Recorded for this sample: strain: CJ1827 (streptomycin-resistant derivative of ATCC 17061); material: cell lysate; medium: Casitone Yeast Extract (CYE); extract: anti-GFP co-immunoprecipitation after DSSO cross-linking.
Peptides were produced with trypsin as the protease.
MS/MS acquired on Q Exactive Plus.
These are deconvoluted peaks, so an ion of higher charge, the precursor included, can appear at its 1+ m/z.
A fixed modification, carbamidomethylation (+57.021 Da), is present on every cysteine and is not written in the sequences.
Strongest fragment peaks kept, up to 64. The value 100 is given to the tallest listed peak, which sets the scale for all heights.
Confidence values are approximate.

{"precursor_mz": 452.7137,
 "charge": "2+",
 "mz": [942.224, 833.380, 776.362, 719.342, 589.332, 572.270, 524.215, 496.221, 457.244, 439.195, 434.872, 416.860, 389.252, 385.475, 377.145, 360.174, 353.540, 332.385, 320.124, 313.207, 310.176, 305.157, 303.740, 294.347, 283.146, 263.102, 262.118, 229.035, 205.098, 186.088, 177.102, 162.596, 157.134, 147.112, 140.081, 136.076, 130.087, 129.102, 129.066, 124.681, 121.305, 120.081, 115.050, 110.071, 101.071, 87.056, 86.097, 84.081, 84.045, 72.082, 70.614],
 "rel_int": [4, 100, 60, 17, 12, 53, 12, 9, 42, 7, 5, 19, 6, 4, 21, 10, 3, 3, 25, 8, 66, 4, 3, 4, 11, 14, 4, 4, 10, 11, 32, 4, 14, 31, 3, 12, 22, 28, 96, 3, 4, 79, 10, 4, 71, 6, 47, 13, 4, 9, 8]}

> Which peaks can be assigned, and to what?
147.112 y1, 310.176 y2, 457.244 y3, 572.270 y4, 719.342 y5, 360.174 y5++, 776.362 y6, 833.380 y7, 129.066 b2, 186.088 b3, 129.102 y1-H2O, 130.087 y1-NH3, 101.071 a2, 87.056 int(GG-CO), 115.050 int(GG), 177.102 int(GF-CO), 205.098 int(GF), 262.118 int(GGF), 263.102 int(FD), 320.124 int(GFD), 377.145 int(GGFD), 84.081 imm K-NH3, 120.081 imm F, 136.076 imm Y

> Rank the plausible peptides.
1. AGGFDFYK, probability 0.99

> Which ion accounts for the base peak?
The m/z 833.380 peak is y7, meaning the last 7 residues (GGFDFYK), charge 1+.

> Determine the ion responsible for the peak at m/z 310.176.
m/z 310.176 = y2; the last 2 residues (YK), charge 1+.